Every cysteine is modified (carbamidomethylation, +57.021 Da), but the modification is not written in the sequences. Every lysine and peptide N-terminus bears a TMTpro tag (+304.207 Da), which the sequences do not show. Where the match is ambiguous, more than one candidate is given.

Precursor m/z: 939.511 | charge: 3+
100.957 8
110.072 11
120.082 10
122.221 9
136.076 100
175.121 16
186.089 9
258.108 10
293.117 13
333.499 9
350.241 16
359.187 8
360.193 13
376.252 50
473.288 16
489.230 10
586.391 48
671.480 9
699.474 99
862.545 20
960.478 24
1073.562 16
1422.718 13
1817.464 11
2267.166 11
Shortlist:
  APLLYEQYIGQYLTQEELNAR (good, 90%)
Mods: only the fixed ones
Elemental formula: C122[13C]7H199N29[15N]2O39
Backbone bonds with an ion: 8 of 20
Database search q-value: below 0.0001
Neutral mass: 2815.511 Da
Identified fragments: 136.076 -> imm(Y), 175.121 -> y1+, 186.089 -> internal GQ, 258.108 -> internal EQ, 376.252 -> b1+, 473.288 -> y4+, 586.391 -> b3+, 671.480 -> a4+, 699.474 -> b4+, 862.545 -> b5+, 960.478 -> y8+, 1073.562 -> y9+

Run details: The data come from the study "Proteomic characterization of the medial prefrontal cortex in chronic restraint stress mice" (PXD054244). organism=Mus musculus. Recorded for this sample: material: medial prefrontal cortex. Proteolysis: trypsin. The spectra were recorded on Orbitrap Fusion Lumos.